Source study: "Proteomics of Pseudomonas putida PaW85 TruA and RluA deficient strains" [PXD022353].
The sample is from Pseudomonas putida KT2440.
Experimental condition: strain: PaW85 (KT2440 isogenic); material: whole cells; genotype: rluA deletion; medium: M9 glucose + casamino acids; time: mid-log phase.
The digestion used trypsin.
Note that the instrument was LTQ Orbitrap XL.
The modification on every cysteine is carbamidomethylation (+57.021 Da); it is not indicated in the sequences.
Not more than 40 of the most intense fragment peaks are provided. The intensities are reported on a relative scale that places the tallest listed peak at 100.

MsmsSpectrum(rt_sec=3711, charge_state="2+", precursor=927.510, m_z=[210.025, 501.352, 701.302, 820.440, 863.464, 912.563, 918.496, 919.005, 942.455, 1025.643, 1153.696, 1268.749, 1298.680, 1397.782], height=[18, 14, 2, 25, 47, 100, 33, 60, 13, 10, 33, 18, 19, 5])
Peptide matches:
* LTNQEDQLPAKDVVRK (confidence 0.90)
Monoisotopic mass: 1853.0007 Da; Share of listed intensity explained: 79%; Protein match: Protein translocase subunit SecD (secD, Q88PL5); Position in protein: 80-95; Measured neutral mass: 1853.005 Da; Residues the ladder does not order: L1-T2, N3-Q4, P9-D12, V13-K16
Marked peaks: 501.352 -> y4+ | 701.302 -> b6+ | 820.440 -> y14++ | 912.563 -> y8+ | 918.496 -> prec-H2O++ | 919.005 -> prec-NH3++ | 942.455 -> b8+ | 1025.643 -> y9+ | 1153.696 -> y10+ | 1268.749 -> y11+ | 1397.782 -> y12+